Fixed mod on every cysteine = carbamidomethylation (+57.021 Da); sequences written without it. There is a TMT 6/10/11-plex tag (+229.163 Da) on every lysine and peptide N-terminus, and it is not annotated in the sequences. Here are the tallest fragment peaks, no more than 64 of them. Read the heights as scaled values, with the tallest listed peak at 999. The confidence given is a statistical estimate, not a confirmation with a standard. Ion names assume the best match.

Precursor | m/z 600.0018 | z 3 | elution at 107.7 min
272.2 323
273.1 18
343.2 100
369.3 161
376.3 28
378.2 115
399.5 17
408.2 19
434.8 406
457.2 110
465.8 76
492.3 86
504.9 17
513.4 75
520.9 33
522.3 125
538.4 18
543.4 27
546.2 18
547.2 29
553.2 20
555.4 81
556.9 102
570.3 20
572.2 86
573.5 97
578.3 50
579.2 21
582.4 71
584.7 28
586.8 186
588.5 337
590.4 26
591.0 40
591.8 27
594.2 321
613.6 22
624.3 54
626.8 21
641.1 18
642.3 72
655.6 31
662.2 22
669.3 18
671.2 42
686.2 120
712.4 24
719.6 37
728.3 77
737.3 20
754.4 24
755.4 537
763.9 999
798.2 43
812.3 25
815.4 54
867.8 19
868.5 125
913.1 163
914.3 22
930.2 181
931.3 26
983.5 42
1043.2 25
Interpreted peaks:
ion	m/z
y2 +PR	272.2
y3 +A	343.2
y4 +N	457.2
y5 +D	572.2
y6 +N	686.2
y7 +E	815.4
y8 +D	930.2
y8^2	465.8
y9^2 +L	522.3
b3 +VII	555.4
b4 +S	642.3
b5 +I	755.4
b5^2	378.2
b6 +L	868.5
b6^2	434.8
b7 +D	983.5
b7^2	492.3
b8^2 +E	556.9
b11^2 +NDN	728.3
b12^2 +A	763.9
b4-18	624.3
precursor-18^3	594.2
y8 isotope	931.3
Leading candidate: VIISILDENDNAPR - very strong, 99%
Calculated monoisotopic mass: 1796.9835 Da
Error: +0.0 ppm
Intensity explained: 68%
Bonds covered: 10 of 13
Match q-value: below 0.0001
Protein match: Protocadherin Fat 4 (Fat4, Q2PZL6)
Protein positions: 2761-2774
Observed mass: 1796.984 Da

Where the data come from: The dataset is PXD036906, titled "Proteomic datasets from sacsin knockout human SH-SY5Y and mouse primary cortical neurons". Sampled organism(s): Mus musculus. Protease: trypsin. For these spectra the fragmentation method was CID. Fragments were measured at unit resolution, so match them within 0.5 m/z.